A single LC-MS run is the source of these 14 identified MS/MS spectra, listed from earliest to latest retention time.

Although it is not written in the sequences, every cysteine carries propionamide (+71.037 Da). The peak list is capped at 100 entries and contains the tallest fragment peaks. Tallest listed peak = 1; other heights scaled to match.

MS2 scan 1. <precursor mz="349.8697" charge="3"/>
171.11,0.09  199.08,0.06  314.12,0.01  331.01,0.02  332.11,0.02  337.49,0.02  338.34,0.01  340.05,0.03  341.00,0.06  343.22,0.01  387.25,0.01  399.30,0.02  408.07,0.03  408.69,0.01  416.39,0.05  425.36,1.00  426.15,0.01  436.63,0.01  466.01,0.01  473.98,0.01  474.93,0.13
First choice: VVGTQPYKR 90%
Chemical formula: C47H78N14O13; Precursor mass error: -0.0 ppm; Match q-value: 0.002
Fragment matches:
  425.36 y7^2
  474.93 y8^2
  199.08 b2
  416.39 y7-H2O^2
  171.11 a2

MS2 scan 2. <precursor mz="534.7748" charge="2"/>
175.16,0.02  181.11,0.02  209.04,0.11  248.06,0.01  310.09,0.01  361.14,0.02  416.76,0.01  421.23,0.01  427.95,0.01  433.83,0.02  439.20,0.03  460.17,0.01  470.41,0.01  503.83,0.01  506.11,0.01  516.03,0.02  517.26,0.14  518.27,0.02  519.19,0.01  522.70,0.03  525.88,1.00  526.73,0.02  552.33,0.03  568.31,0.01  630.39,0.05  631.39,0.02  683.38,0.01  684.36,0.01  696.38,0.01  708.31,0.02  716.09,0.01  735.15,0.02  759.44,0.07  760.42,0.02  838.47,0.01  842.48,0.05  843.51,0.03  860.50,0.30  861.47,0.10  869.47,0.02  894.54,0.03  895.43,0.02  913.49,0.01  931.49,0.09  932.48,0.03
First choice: HATEIGVADR 99%
Chemical formula: C44H73N15O16; Precursor mass error: -0.9 ppm; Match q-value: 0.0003
Fragment matches:
  517.26 y5
  630.39 y6
  759.44 y7
  860.50 y8
  931.49 y9
  209.04 b2
  439.20 b4
  552.33 b5
  894.54 b9
  842.48 y8-H2O
  525.88 prec-H2O^2
  518.27 y5 13C
  631.39 y6 13C
  760.42 y7 13C
  861.47 y8 13C
  895.43 b9 13C
  932.48 y9 13C

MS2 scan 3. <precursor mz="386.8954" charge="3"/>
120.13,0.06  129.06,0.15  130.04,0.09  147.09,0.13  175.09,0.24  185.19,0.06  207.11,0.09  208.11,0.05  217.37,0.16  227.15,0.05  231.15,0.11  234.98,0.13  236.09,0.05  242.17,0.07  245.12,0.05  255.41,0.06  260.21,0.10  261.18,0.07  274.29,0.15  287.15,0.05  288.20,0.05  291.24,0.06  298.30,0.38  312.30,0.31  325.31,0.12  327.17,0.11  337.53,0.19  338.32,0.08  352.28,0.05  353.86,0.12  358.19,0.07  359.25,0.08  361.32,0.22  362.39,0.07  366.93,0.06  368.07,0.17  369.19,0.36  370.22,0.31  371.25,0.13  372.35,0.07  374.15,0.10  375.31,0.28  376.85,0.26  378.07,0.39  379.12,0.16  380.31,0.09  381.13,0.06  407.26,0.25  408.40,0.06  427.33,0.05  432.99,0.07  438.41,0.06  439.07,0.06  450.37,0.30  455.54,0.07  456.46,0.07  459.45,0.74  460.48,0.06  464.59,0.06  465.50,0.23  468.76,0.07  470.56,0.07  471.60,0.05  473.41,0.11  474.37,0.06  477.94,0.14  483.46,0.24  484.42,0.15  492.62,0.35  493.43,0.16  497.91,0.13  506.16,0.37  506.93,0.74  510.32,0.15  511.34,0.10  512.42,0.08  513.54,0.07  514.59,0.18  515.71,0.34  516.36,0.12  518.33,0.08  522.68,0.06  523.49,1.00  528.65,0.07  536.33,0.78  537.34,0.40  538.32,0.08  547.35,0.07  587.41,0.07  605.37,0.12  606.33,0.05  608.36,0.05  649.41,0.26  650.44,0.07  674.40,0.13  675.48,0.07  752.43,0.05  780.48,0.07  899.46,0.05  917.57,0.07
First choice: LKHMLEFLK 99%
Chemical formula: C55H91N13O12S; Precursor mass error: +1.1 ppm; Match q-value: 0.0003
Fragment matches:
  147.09 y1
  260.21 y2
  407.26 y3
  536.33 y4
  649.41 y5
  325.31 y5^2
  780.48 y6
  917.57 y7
  459.45 y7^2
  523.49 y8^2
  510.32 b4
  312.30 b5^2
  752.43 b6
  376.85 b6^2
  899.46 b7
  506.93 b8^2
  129.06 y1-H2O
  361.32 b3-H2O
  605.37 b5-H2O
  497.91 b8-H2O^2
  450.37 b7^2 or y7-H2O^2
  120.13 imm(F)
  362.39 b3-H2O 13C
  408.40 y3 13C
  606.33 b5-H2O 13C
  650.44 y5 13C

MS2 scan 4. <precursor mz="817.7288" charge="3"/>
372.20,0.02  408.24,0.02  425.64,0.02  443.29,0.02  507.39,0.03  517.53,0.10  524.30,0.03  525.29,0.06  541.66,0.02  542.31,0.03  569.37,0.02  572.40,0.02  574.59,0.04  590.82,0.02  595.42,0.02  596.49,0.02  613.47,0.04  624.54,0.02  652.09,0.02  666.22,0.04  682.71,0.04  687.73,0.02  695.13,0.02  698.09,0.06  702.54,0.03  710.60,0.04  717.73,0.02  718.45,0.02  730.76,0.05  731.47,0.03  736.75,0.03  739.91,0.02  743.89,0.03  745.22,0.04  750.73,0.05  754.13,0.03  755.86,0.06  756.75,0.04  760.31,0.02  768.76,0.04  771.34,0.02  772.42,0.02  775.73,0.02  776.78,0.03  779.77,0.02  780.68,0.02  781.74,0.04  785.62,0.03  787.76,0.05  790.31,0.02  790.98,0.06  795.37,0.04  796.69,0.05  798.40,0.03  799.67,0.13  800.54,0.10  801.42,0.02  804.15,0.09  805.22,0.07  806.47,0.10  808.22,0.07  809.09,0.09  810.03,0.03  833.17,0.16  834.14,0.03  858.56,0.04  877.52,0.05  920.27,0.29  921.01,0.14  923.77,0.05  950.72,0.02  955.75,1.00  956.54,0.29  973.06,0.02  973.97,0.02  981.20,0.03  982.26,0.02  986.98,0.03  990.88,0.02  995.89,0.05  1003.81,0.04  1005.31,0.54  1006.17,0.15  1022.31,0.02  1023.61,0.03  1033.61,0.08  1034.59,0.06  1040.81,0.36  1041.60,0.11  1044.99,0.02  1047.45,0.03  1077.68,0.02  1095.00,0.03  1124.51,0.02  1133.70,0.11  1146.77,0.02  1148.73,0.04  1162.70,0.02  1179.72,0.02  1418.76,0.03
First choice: GEGQAVACGGGVFVDPENIGTM(ox)KK 90%
Chemical formula: C103H167N29O36S2; Precursor mass error: +3.1 ppm; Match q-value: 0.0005
Fragment matches:
  1033.61 y9
  517.53 y9^2
  804.15 y15^2
  833.17 y16^2
  920.27 y17^2
  955.75 y18^2
  1005.31 y19^2
  1040.81 y20^2
  372.20 b4
  443.29 b5
  542.31 b6
  1418.76 b15
  1034.59 y9 13C

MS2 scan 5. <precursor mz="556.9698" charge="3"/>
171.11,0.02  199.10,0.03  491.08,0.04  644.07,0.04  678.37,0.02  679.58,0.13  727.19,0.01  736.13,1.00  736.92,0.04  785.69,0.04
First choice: VVLAQETHIPDFTAK 90%
Chemical formula: C76H121N19O23; Precursor mass error: -0.4 ppm; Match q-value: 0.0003
Fragment matches:
  678.37 y6
  644.07 y11^2
  679.58 y12^2
  736.13 y13^2
  491.08 y13^3
  785.69 y14^2
  199.10 b2
  171.11 a2

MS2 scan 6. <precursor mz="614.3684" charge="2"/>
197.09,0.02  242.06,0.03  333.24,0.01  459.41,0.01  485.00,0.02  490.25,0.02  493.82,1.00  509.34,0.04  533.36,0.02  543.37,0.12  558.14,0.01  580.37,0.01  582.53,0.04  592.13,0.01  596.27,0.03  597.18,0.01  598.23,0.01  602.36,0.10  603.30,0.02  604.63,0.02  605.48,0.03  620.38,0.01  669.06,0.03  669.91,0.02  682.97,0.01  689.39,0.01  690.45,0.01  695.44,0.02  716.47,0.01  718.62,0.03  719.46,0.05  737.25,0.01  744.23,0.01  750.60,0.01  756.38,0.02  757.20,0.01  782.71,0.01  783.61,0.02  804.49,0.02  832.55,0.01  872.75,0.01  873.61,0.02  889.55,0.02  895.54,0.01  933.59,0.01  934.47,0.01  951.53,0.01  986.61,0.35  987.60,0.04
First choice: AAVPGLVSSLSVK 99%
Chemical formula: C55H98N14O17; Precursor mass error: -1.0 ppm; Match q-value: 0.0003
Fragment matches:
  719.46 y7
  986.61 y10
  493.82 y10^2
  543.37 y11^2
  242.06 b3
  509.34 b6
  602.36 y6-H2O
  605.48 prec-H2O^2
  987.60 y10 13C

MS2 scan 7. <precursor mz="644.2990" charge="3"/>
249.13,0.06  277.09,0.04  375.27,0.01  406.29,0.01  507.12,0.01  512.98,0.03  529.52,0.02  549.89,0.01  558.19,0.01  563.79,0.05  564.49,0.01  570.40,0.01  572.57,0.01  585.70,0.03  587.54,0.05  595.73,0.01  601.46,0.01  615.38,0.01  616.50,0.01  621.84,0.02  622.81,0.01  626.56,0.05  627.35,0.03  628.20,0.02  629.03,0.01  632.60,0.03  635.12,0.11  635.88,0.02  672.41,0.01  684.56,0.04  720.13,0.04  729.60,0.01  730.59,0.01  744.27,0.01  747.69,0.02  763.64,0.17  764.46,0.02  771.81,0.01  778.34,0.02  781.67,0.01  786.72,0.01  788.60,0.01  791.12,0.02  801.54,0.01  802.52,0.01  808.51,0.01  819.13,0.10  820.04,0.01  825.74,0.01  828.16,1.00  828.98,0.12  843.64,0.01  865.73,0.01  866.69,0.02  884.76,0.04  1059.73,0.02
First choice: YIESADFYAFKEEYR 90%
Chemical formula: C91H123N19O28; Precursor mass error: -1.7 ppm; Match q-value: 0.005
Fragment matches:
  684.56 y10^2
  720.13 y11^2
  763.64 y12^2
  828.16 y13^2
  884.76 y14^2
  277.09 b2
  819.13 y13-H2O^2
  249.13 a2

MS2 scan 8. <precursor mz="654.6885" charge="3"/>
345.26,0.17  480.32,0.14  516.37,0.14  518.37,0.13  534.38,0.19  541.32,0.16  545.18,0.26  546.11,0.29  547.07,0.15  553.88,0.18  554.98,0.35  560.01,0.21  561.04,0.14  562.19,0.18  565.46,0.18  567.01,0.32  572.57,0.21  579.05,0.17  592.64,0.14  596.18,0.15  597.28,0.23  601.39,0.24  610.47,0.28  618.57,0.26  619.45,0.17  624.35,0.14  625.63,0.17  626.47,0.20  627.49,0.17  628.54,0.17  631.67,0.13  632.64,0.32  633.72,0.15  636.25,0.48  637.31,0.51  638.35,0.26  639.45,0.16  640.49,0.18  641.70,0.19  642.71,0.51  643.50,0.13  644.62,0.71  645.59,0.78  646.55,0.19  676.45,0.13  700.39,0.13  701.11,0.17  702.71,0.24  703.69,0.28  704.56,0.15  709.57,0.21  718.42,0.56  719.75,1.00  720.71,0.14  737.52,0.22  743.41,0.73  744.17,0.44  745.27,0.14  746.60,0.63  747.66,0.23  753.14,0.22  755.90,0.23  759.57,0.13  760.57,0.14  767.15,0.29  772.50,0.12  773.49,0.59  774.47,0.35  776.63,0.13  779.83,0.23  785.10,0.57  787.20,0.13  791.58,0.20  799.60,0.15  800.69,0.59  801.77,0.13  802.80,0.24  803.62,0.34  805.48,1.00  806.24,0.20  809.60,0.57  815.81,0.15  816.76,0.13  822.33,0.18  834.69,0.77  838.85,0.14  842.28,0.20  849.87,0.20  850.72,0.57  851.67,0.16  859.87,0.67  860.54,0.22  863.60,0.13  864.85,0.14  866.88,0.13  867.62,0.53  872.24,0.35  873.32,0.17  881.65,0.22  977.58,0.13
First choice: SKNFQVGDTELVVSLTPK 99%
Chemical formula: C87H144N22O29; Precursor mass error: -1.7 ppm; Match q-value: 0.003
Fragment matches:
  345.26 y3
  644.62 y6
  977.58 b9
  553.88 b10^2
  610.47 b11^2
  709.57 b13^2
  753.14 b14^2
  809.60 b15^2
  859.87 b16^2
  601.39 y11^2 or b11-H2O^2
  743.41 y7 or y14^2

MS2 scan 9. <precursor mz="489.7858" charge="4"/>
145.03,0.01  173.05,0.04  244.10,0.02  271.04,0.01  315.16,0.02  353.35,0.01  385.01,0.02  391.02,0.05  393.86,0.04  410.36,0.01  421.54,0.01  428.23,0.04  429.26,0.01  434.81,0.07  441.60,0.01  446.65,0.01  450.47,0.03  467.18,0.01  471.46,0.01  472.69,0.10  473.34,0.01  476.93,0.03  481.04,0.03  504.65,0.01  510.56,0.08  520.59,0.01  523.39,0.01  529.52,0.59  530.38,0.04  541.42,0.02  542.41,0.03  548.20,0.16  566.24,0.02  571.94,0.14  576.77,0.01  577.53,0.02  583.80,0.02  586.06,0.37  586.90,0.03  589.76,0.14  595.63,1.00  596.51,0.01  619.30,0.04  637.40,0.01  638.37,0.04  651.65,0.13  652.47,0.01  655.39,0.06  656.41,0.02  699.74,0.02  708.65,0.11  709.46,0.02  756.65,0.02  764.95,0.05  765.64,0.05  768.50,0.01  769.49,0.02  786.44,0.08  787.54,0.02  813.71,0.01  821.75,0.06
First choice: TAAAILNMLSEKPEVLKK 99%
Chemical formula: C87H154N22O26S; Precursor mass error: +0.8 ppm; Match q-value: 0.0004
Fragment matches:
  529.52 y9^2
  586.06 y10^2
  651.65 y11^2
  708.65 y12^2
  472.69 y12^3
  764.95 y13^2
  510.56 y13^3
  821.75 y14^2
  548.20 y14^3
  571.94 y15^3
  595.63 y16^3
  173.05 b2
  428.23 b5
  655.39 b7
  786.44 b8
  450.47 b9^2
  638.37 b7-NH3
  769.49 b8-NH3
  589.76 y16-H2O^3 or y16-NH3^3
  429.26 b5 13C
  656.41 b7 13C
  787.54 b8 13C

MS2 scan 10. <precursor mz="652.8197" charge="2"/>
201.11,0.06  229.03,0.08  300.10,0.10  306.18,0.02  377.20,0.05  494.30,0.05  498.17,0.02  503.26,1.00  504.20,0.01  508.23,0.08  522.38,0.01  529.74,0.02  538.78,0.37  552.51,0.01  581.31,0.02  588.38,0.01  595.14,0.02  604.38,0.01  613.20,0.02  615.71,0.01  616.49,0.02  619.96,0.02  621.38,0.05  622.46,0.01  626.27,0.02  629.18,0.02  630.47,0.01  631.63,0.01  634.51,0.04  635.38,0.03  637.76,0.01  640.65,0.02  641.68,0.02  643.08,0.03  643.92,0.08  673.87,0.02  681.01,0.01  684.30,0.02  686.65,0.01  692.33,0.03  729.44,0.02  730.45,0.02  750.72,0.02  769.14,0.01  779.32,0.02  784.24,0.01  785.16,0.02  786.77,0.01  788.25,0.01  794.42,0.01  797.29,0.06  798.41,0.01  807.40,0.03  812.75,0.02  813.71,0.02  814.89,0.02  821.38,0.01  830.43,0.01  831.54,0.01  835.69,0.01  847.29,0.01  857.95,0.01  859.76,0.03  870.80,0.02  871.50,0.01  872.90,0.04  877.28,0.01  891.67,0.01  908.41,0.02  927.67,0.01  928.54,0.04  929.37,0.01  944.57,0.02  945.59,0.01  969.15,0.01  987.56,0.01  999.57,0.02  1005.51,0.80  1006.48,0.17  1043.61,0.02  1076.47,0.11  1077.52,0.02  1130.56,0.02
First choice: DLAPTDAIMAMR 99%
Chemical formula: C54H93N15O18S2; Precursor mass error: -1.2 ppm; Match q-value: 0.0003
Fragment matches:
  377.20 y3
  508.23 y4
  621.38 y5
  692.33 y6
  807.40 y7
  908.41 y8
  1005.51 y9
  503.26 y9^2
  1076.47 y10
  538.78 y10^2
  229.03 b2
  300.10 b3
  613.20 b6
  684.30 b7
  797.29 b8
  928.54 b9
  999.57 b10
  1130.56 b11
  494.30 y9-H2O^2
  201.11 a2
  643.92 prec-H2O^2
  622.46 y5 13C
  798.41 b8 13C
  929.37 b9 13C
  1006.48 y9 13C
  1077.52 y10 13C

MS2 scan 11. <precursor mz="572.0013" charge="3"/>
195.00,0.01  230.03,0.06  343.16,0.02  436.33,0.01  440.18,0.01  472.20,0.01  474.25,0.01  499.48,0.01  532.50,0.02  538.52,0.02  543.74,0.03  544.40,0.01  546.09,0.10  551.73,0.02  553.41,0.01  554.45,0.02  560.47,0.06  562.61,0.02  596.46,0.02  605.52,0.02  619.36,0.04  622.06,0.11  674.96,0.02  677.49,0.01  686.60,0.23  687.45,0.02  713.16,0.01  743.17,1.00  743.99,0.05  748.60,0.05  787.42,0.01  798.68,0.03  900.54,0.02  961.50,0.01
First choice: TQLEGVLLIKPEAFR 90%
Chemical formula: C79H132N20O22; Precursor mass error: -0.3 ppm; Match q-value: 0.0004
Fragment matches:
  619.36 y5
  543.74 y9^2
  622.06 y11^2
  686.60 y12^2
  743.17 y13^2
  230.03 b2

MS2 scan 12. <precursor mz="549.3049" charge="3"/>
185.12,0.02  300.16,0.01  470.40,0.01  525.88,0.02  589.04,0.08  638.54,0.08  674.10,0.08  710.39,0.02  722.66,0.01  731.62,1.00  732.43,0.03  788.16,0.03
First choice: ALDAVVESVLATSKDK 90%
Chemical formula: C71H124N18O26; Precursor mass error: -0.3 ppm; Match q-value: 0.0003
Fragment matches:
  589.04 y11^2
  638.54 y12^2
  674.10 y13^2
  731.62 y14^2
  788.16 y15^2
  185.12 b2
  300.16 b3

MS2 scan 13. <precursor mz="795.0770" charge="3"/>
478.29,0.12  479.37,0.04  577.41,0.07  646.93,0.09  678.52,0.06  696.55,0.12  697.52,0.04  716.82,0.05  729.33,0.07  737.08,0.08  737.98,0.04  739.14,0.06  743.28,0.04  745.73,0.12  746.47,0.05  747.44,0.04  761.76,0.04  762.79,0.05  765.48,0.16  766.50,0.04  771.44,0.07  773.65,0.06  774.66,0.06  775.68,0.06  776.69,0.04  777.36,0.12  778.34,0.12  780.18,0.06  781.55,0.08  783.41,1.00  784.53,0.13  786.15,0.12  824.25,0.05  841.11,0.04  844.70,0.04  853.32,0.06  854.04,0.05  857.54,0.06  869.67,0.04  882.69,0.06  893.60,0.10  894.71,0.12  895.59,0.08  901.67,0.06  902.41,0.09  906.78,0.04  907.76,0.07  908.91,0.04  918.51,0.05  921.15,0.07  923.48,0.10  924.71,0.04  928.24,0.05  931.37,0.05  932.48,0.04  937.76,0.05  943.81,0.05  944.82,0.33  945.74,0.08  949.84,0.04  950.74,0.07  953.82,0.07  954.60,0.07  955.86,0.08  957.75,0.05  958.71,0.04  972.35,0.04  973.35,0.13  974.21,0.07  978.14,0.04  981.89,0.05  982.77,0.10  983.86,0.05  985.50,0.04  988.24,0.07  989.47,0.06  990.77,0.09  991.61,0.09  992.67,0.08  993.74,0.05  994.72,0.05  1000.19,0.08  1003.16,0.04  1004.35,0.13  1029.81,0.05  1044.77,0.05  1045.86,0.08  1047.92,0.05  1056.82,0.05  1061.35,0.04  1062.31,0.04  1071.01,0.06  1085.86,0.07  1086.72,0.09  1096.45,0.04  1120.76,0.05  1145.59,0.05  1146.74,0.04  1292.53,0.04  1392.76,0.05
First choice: FAAIAEDAGADIFVVQSTVTTTR 90%
Chemical formula: C105H167N27O36; Precursor mass error: +1.0 ppm; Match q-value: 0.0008
Fragment matches:
  478.29 y4
  577.41 y5
  678.52 y6
  765.48 y7
  893.60 y8
  1145.59 b12
  646.93 b13^2
  696.55 b14^2
  1004.35 b20^2
  737.08 b15-H2O^2
  944.82 b19-H2O^2
  1045.86 b21-H2O^2
  479.37 y4 13C
  766.50 y7 13C

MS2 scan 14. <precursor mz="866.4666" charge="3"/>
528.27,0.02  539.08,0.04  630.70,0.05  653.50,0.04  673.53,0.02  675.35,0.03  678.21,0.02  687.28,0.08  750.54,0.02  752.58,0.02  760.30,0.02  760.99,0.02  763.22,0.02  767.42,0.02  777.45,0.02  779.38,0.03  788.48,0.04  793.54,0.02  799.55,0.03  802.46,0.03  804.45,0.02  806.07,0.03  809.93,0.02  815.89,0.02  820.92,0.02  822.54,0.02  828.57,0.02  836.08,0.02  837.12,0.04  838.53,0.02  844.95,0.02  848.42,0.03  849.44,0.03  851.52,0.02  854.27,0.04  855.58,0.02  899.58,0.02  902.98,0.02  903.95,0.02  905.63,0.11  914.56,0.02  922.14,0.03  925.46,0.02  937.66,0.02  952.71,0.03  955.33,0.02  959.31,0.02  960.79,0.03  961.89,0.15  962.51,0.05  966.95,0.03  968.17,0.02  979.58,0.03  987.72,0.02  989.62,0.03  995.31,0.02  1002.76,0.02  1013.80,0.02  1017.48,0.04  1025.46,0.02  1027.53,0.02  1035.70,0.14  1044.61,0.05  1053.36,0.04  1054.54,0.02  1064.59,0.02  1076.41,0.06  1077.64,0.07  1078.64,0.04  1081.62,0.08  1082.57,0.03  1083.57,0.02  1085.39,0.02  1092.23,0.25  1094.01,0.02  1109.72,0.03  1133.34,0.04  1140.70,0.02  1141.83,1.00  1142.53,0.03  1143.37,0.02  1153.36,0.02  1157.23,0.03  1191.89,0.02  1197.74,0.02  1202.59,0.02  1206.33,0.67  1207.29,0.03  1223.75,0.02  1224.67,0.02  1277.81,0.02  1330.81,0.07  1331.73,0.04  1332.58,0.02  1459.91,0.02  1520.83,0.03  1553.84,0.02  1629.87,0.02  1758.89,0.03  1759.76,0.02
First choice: IVDILVNNAEPVEFGQALFLVEPA 90%
Chemical formula: C121H189N27O36; Precursor mass error: -0.3 ppm; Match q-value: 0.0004
Fragment matches:
  675.35 y6
  788.48 y7
  987.72 y9
  1044.61 y10
  653.50 b6
  952.71 b9
  1081.62 b10
  806.07 b15^2
  905.63 b17^2
  961.89 b18^2
  1035.70 b19^2
  1092.23 b20^2
  1141.83 b21^2
  1206.33 b22^2
  1064.59 b10-NH3
  1082.57 b10 13C

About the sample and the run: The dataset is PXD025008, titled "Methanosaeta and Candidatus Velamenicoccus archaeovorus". Sample conditions: run type: fraction series; organism: Methanosaeta and Candidatus Velamenicoccus archaeovorus (enrichment culture); material: cells; medium: methanogenic medium with limonene as carbon source; fraction: gel slice 10. Protease used: trypsin. The peptide ions were fragmented by CID; the mass spectrometer was LTQ Orbitrap Velos. Fragments were measured at unit resolution, so match them within 0.5 m/z.